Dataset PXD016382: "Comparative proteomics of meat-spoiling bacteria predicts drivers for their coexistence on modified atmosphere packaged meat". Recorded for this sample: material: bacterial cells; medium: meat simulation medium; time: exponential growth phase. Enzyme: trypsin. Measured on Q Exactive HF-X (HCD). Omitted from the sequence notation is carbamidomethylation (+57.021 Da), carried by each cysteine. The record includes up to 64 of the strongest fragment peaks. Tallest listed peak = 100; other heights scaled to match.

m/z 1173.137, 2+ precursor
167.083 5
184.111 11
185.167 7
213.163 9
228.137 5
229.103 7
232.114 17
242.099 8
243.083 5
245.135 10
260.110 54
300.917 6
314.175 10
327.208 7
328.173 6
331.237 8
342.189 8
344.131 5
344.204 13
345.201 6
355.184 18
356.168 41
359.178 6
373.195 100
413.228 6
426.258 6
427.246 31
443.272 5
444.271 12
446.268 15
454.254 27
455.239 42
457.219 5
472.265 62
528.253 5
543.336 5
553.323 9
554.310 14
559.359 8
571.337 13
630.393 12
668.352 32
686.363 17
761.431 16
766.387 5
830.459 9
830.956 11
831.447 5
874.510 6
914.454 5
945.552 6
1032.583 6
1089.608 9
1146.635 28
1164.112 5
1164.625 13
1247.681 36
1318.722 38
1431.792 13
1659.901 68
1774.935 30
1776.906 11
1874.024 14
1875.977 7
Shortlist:
1) QMLVVDPMLATGGSAIMAIDALK 99%
Elemental formula: C102H177N25O31S3
Monoisotopic mass: 2344.2204 Da
Matched intensity: 89%
Bonds covered: 18 of 22
Organism: Carnobacterium divergens
Observed mass: 2344.259 Da
Order not fixed by the main ion series: Q1-M2, P7-M8, A21-K23
Peaks accounted for: internal LV-CO = 185.167; internal LV = 213.163; internal PM = 229.103; a_2 = 232.114; b_2-H2O = 242.099; b_2-NH3 = 243.083; internal ML = 245.135; b_2 = 260.110; internal VVD = 314.175; y_3 = 331.237; internal PML = 342.189; internal DPM = 344.131; internal MLV = 344.204; a_3 = 345.201; b_3-H2O = 355.184; b_3-NH3 = 356.168; b_3 = 373.195; internal PMLA = 413.228; internal MLVV = 443.272; a_4 = 444.271; y_4 = 446.268; b_4-H2O = 454.254; b_4-NH3 = 455.239; internal DPML = 457.219; b_4 = 472.265; a_5 = 543.336; b_5-H2O = 553.323; b_5-NH3 = 554.310; y_5 = 559.359; b_5 = 571.337; y_6 = 630.393; b_6-H2O = 668.352; b_6 = 686.363; y_7 = 761.431; b_7-NH3 = 766.387; y_17^2 = 830.459; y_17^2 isotope = 830.956; y_8 = 874.510; b_8 = 914.454; y_9 = 945.552; y_10 = 1032.583; y_11 = 1089.608; y_12 = 1146.635; precursor-H2O^2 = 1164.112; precursor-NH3^2 = 1164.625; y_13 = 1247.681; y_14 = 1318.722; y_15 = 1431.792; y_17 = 1659.901; y_18 = 1774.935; y_19 = 1874.024